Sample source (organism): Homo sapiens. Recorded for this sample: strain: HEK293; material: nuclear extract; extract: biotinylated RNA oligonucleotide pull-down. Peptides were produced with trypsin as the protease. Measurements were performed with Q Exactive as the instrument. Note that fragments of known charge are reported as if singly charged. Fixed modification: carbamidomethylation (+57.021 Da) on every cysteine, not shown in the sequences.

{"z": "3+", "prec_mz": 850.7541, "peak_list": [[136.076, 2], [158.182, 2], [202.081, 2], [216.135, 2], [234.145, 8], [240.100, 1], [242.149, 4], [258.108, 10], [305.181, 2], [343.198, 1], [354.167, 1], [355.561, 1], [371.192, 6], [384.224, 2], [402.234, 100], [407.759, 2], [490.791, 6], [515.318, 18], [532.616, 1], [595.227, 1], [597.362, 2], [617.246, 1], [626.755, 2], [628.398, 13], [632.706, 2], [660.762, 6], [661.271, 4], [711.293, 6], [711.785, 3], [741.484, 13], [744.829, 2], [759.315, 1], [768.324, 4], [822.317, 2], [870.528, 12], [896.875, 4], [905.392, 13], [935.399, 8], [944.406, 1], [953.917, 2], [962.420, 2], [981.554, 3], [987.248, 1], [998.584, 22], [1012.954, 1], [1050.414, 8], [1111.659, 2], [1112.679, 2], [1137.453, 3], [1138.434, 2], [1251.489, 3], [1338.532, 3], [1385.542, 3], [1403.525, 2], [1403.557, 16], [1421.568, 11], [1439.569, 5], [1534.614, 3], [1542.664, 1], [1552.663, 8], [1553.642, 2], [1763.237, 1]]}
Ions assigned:
234.145 y2
305.181 y3
402.234 y4
515.318 y5
628.398 y6
741.484 y7
870.528 y8
998.584 y9
1111.659 y10
822.317 b8
935.399 b9
1050.414 b10
1137.453 b11
1251.489 b12
1338.532 b13
1439.569 b14
1552.663 b15
905.392 b17++
216.135 y2-H2O
384.224 y4-H2O
981.554 y9-NH3
490.791 y9-H2O++
617.246 b12-H2O++
660.762 b13-H2O++
1421.568 b14-H2O
711.293 b14-H2O++
711.785 b14-NH3++
768.324 b15-NH3++
896.875 b17-NH3++
202.081 int(SN)
242.149 int(IQ)
258.108 int(QE)
343.198 int(TIQ)
371.192 int(IQE)
Rank 1: NGPGFHN[-17.0265]DIDSNSTIQEILIPASK
Confidence in the match: very low
Other possibilities: N[-17.0265]GPGFHNDIDSNSTIQEILIPASK (very low)